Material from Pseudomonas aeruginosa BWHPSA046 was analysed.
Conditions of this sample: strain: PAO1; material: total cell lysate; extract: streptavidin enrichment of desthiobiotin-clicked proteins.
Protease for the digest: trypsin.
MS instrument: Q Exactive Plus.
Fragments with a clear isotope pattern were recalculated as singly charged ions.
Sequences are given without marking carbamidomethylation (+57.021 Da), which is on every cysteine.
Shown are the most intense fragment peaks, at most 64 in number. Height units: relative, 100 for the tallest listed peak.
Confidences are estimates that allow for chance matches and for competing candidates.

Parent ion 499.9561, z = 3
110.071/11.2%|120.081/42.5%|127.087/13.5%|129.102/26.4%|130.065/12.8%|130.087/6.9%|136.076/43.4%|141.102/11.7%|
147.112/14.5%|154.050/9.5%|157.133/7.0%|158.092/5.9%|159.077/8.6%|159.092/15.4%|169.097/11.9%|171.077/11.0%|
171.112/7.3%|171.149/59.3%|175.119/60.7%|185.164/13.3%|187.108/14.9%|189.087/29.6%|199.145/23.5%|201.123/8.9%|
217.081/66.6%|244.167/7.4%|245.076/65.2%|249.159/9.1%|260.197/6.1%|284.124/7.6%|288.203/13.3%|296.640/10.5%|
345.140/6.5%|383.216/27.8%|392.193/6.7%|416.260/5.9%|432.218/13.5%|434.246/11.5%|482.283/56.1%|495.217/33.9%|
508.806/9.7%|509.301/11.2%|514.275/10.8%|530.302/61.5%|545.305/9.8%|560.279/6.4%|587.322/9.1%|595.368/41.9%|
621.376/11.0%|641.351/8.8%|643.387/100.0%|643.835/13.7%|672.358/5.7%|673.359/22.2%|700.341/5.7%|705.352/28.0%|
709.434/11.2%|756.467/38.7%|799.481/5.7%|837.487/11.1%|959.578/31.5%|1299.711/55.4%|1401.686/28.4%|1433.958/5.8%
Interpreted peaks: y1+ +R (175.119); y3+ +AH (383.216); y4+ +V (482.283); y5+ +L (595.368); y9+ (959.578); y10++ +G (508.806); y13+ +PAD (1299.711); b2+ +VV (199.145); y1-NH3+ (158.092); y13-H2O++ (641.351); a2+ (171.149); int(PAD) (284.124); int(PADGPG) (495.217); Imm-H (110.071)
Sequence: VVPADGPGPLLVAHR (confident)
Chemical formula: C68H112N20O18; Matched intensity: 32%; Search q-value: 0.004; Neutral mass: 1496.846 Da; Cleavage: one end was not made by the enzyme